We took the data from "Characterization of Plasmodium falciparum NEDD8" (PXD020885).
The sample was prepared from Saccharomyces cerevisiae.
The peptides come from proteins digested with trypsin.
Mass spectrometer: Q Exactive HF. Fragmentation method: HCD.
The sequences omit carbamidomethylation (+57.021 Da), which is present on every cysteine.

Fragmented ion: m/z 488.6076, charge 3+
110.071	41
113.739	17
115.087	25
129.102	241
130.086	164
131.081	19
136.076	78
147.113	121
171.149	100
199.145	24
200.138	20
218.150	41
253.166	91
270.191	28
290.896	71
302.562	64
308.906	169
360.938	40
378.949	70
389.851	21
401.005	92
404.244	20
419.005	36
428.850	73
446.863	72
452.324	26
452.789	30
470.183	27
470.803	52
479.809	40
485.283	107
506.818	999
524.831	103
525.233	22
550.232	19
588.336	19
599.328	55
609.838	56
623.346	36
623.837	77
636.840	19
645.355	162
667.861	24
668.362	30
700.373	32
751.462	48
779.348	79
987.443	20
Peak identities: 147.11 y(1) | 218.15 y(2) | 270.19 b(2) | 485.28 b(4) | 599.33 b(5) | 700.37 b(6) | 623.84 b(10)^2 | 129.10 y(1)-H2O | 130.09 y(1)-NH3 | 200.14 y(2)-H2O | 253.17 b(2)-NH3 | 136.08 imm. Y
Peptide: LRTNNTIRYNAK, probability 99%
Calculated mass: 1462.8005 Da | Precursor error: +0.3 ppm | Cleavages seen: 6 of 11 | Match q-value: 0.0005 | Precursor neutral mass: 1462.801 Da | Order not shown by the fragments: L1-R2, T3-N4, I7-N10